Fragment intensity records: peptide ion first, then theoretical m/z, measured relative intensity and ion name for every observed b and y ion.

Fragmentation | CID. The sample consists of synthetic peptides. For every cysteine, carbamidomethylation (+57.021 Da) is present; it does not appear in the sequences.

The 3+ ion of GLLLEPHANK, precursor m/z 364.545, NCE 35
x=171.113 y=110 = b2
x=284.197 y=100 = b3
x=348.177 y=20 = y6^2+
x=404.719 y=320 = y7^2+
x=461.261 y=1000 = y8^2+
x=566.305 y=30 = y5
x=695.347 y=10 = y6

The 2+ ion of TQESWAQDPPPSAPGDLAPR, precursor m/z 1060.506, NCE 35
x=456.293 y=40 = y4
x=587.814 y=20 = y12^2+
x=632.267 y=30 = b5
x=703.305 y=30 = b6
x=725.394 y=270 = y7
x=796.431 y=60 = y8
x=831.363 y=40 = b7
x=883.463 y=10 = y9
x=946.390 y=520 = b8
x=980.516 y=40 = y10
x=1043.443 y=20 = b9
x=1077.569 y=70 = y11
x=1140.496 y=20 = b10
x=1174.621 y=1000 = y12
x=1289.648 y=90 = y13
x=1324.580 y=30 = b12
x=1395.618 y=180 = b13
x=1417.707 y=30 = y14
x=1488.744 y=40 = y15
x=1777.803 y=10 = b17
x=1848.840 y=30 = b18

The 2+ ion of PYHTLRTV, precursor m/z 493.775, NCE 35
x=219.134 y=29 = y2
x=261.123 y=118 = b2
x=363.716 y=1000 = y6^2+
x=375.235 y=88 = y3
x=384.711 y=88 = b6^2+
x=398.182 y=221 = b3
x=435.235 y=265 = b7^2+
x=445.248 y=206 = y7^2+
x=488.319 y=118 = y4
x=589.367 y=500 = y5
x=612.314 y=29 = b5
x=726.426 y=544 = y6
x=768.415 y=44 = b6
x=869.463 y=29 = b7
x=889.489 y=29 = y7

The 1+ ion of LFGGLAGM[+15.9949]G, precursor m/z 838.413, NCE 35
x=280.096 y=90 = y3
x=351.133 y=220 = y4
x=375.203 y=70 = b4
x=464.217 y=120 = y5
x=488.287 y=160 = b5
x=521.239 y=200 = y6
x=559.324 y=730 = b6
x=578.260 y=1000 = y7
x=616.345 y=300 = b7
x=725.329 y=120 = y8
x=763.381 y=890 = b8

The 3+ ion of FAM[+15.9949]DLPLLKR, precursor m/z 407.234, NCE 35
x=175.119 y=20 = y1
x=219.113 y=160 = b2
x=303.214 y=30 = y2
x=313.721 y=150 = y5^2+
x=366.148 y=30 = b3
x=370.263 y=480 = y6^2+
x=416.298 y=60 = y3
x=427.777 y=150 = y7^2+
x=481.175 y=130 = b4
x=501.294 y=1000 = y8^2+
x=529.382 y=40 = y4
x=536.813 y=390 = y9^2+
x=594.259 y=40 = b5
x=626.435 y=110 = y5
x=739.519 y=30 = y6

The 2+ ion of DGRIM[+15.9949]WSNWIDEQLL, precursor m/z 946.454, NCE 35
x=329.157 y=10 = b3
x=373.245 y=60 = y3
x=442.241 y=20 = b4
x=581.759 y=10 = b9^2+
x=589.276 y=60 = b5
x=617.314 y=30 = y5
x=638.301 y=20 = b10^2+
x=695.814 y=40 = b11^2+
x=730.398 y=40 = y6
x=760.335 y=90 = b12^2+
x=775.356 y=110 = b6
x=824.365 y=500 = b13^2+
x=862.388 y=80 = b7
x=880.907 y=1000 = b14^2+
x=888.941 y=10 = y14^2+
x=916.477 y=60 = y7
x=976.431 y=80 = b8
x=1030.520 y=30 = y8
x=1117.552 y=40 = y9
x=1162.510 y=120 = b9
x=1275.594 y=260 = b10
x=1303.632 y=30 = y10
x=1390.621 y=60 = b11
x=1450.667 y=10 = y11
x=1519.663 y=60 = b12
x=1647.722 y=20 = b13

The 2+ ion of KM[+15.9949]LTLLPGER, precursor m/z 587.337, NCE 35
x=276.138 y=91 = b2
x=389.222 y=45 = b3
x=458.236 y=1000 = y4
x=490.269 y=45 = b4
x=523.289 y=182 = y9^2+
x=571.320 y=500 = y5
x=603.353 y=91 = b5
x=684.404 y=409 = y6
x=716.438 y=364 = b6
x=785.452 y=636 = y7
x=898.536 y=909 = y8
x=999.554 y=91 = b9
x=1045.571 y=818 = y9